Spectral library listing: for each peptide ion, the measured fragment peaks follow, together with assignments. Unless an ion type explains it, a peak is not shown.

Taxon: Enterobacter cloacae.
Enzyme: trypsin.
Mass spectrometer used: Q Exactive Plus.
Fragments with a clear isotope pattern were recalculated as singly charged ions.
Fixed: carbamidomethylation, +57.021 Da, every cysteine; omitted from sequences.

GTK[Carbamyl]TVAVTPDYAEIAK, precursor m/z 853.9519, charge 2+
129.103 (122) <y1-H2O+>
130.087 (23) <y1-NH3+>
131.081 (12) <a2+>
136.076 (30) <imm Y>
141.066 (24) <b2-H2O+>
147.113 (45) <y1+>
159.077 (29) <b2+>
171.114 (27) <internal VA>
201.124 (35) <y2-NH3+>
218.151 (58) <y2+>
255.146 (39) <internal TK[Carbamyl]-H2O>
272.160 (26) <internal TVA>
273.157 (29) <internal TK[Carbamyl]>
312.167 (202) <b3-H2O+>
313.150 (24) <b3-NH3+>
330.179 (83) <b3+>
331.237 (35) <y3+>
413.216 (128) <b4-H2O+>
431.228 (77) <b4+>
447.191 (44) <internal PDYA>
460.279 (96) <y4+>
512.283 (135) <b5-H2O+>
531.315 (45) <y5+>
576.231 (128) <internal PDYAE>
583.324 (57) <b6-H2O+>
601.338 (14) <b6+>
689.319 (58) <internal PDYAEI>
694.378 (154) <y6+>
906.459 (544) <y8+>
1007.509 (775) <y9+>
1106.576 (428) <y10+>
1177.612 (999) <y11+>
1276.681 (248) <y12+>
1377.724 (275) <y13+>
Match confidence: highly likely

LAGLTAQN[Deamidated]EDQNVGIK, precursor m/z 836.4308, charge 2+
129.102 (85) <y1-H2O+>
130.086 (23) <y1-NH3+>
143.117 (68) <internal GL-CO>
145.097 (24) <internal TA-CO>
147.113 (127) <y1+>
157.133 (88) <a2+>
171.113 (56) <internal GL>
173.092 (58) <internal TA>
185.129 (230) <b2+>
187.144 (19) <internal LT-CO>
197.128 (38) <internal LT-H2O>
200.104 (37) <internal AQ>
215.139 (19) <internal LT>
242.151 (682) <b3+>
254.150 (105) <internal GLT-H2O>
260.197 (35) <y2+>
272.162 (100) <internal GLT>
283.141 (29) <internal TAQ-H2O>
301.152 (40) <internal TAQ>
317.219 (280) <y3+>
327.240 (333) <a4+>
343.200 (144) <internal AGLT>
355.236 (64) <b4+>
414.237 (98) <internal LTAQ>
416.289 (26) <y4+>
428.290 (61) <a5+>
438.271 (64) <b5-H2O+>
456.284 (103) <b5+>
509.311 (55) <b6-H2O+>
527.322 (22) <b6+>
530.331 (84) <y5+>
564.275 (51) <y10-H2O++>
641.373 (18) <y6-NH3+>
655.383 (43) <b7+>
658.392 (142) <y6+>
773.414 (182) <y7+>
902.468 (207) <y8+>
1000.469 (44) <y9-NH3+>
1017.489 (999) <y9+>
1127.542 (110) <y10-H2O+>
1128.520 (522) <y10-NH3+>
1145.543 (303) <y10+>
1216.584 (562) <y11+>
1239.562 (21) <b12-NH3+>
1300.604 (43) <y12-NH3+>
1317.633 (703) <y12+>
1487.745 (42) <y14+>
Match confidence: almost certain